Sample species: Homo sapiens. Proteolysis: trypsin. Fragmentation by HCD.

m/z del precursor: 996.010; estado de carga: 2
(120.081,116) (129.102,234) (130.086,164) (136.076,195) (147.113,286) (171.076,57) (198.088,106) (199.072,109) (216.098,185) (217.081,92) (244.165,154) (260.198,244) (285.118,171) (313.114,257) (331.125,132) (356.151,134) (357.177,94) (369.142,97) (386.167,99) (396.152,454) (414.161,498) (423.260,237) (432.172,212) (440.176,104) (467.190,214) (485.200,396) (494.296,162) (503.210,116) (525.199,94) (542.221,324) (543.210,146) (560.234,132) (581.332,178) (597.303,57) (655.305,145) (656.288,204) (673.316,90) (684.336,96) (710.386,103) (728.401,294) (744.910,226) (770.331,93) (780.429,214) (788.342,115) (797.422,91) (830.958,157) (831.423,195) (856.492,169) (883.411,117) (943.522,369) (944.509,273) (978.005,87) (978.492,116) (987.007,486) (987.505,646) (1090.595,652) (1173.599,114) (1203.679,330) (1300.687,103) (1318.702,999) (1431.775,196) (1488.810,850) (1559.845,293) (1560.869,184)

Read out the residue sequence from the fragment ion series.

The uncharged mass of the precursor at m/z 996.010 (2+) is 1990.005 Da.

y fragments, read from the C-terminus, starting with one water and one proton (19.018):
y1 147.113: +128.095 = K
y2 260.198: +113.085 = L/I
y3 423.260: +163.062 = Y
y4 494.296: +71.036 = A
y5 581.332: +87.036 = S
y6 728.401: +147.069 = F
y7 856.492: +128.091 = K
y8 943.522: +87.030 = S
y9 1090.595: +147.073 = F
y10 1203.679: +113.084 = L/I
y11 1318.702: +115.023 = D
y12 1431.775: +113.073 = L/I
y13 1488.810: +57.035 = G
y14 1559.845: +71.035 = A
From the final y ion to the full peptide (MH+): 431.17 = unidentified residues

The b series goes from the N-terminus, and its starting value is a proton (1.007):
b2 217.081: +216.074 = a gap that may be D + T, or E + S (this step gives no order)
b3 331.125: +114.044 = N
b4 432.172: +101.047 = T
b5 503.210: +71.038 = A
b6 560.234: +57.024 = G
b7 673.316: +113.082 = L/I
b8 788.342: +115.026 = D

Reading, N- to C-terminus: (216.074 Da)NTAGLDLFSKFSAYLK (unresolved stretches are given as masses). Read L as L or I.

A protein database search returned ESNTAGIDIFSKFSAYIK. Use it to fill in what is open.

216.074 = ES (calculated 216.075)
Total: 1990.005 Da calculated, 1990.005 Da from the precursor.

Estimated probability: 0.99
Marked peaks: [(147.113, "y1"), (260.198, "y2"), (423.260, "y3"), (494.296, "y4"), (581.332, "y5"), (728.401, "y6"), (856.492, "y7"), (943.522, "y8"), (1090.595, "y9"), (1203.679, "y10"), (1318.702, "y11"), (1431.775, "y12"), (1488.810, "y13"), (744.910, "y13^2+"), (1559.845, "y14"), (780.429, "y14^2+"), (830.958, "y15^2+"), (217.081, "b2"), (331.125, "b3"), (432.172, "b4"), (503.210, "b5"), (560.234, "b6"), (673.316, "b7"), (788.342, "b8"), (129.102, "y1-H2O"), (130.086, "y1-NH3"), (710.386, "y6-H2O"), (1300.687, "y11-H2O"), (199.072, "b2-H2O"), (313.114, "b3-H2O"), (414.161, "b4-H2O"), (485.200, "b5-H2O"), (542.221, "b6-H2O"), (543.210, "b6-NH3"), (655.305, "b7-H2O"), (656.288, "b7-NH3"), (770.331, "b8-H2O"), (883.411, "b9-H2O"), (987.007, "prec-H2O^2+"), (987.505, "prec-NH3^2+"), (198.088, "internal NT-H2O"), (216.098, "internal NT"), (357.177, "internal AGID"), (120.081, "immonium F"), (136.076, "immonium Y")]